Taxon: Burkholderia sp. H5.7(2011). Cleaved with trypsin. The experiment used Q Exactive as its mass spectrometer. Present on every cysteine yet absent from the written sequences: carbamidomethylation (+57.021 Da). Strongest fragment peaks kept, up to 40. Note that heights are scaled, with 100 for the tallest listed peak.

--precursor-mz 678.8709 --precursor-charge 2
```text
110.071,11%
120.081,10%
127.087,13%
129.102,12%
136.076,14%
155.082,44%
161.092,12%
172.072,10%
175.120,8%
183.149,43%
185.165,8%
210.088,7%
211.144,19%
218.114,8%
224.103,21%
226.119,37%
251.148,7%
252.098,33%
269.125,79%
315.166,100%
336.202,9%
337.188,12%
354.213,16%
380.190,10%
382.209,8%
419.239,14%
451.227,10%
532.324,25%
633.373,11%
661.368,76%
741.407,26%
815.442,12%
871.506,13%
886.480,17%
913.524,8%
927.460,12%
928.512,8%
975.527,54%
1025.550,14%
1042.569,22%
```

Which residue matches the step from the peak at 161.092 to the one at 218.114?
The gap comes to 57.022. The residue that fits is glycine (G), residue mass 57.021.

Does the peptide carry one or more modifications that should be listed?
No modifications to list.

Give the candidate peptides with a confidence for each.
1) NGPLPLAHLEPGAA - 99%

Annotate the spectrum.
110.07 imm(H), 127.09 int. GP-CO, 155.08 int. GP, 161.09 y2, 172.07 b2, 183.15 int. PL-CO, 211.14 int. PL, 218.11 y3, 226.12 int. PGA, 251.15 int. HL, 252.10 b3-NH3, 269.13 b3, 315.17 y4, 354.21 a4, 380.19 int. HLE, 382.21 b4, 419.24 int. PLAH, 451.23 int. AHLE, 532.32 int. PLAHL, 661.37 int. PLAHLE, 913.52 b9, 975.53 y10, 1025.55 b10-NH3, 1042.57 b10

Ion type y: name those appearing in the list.
y2, y3, y4 and y10.

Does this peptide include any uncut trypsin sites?
No, none.

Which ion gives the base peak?
Peak m/z 315.166 -> y4: the last 4 residues (PGAA), charge 1+.

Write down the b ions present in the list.
b2, b3, b4, b9 and b10.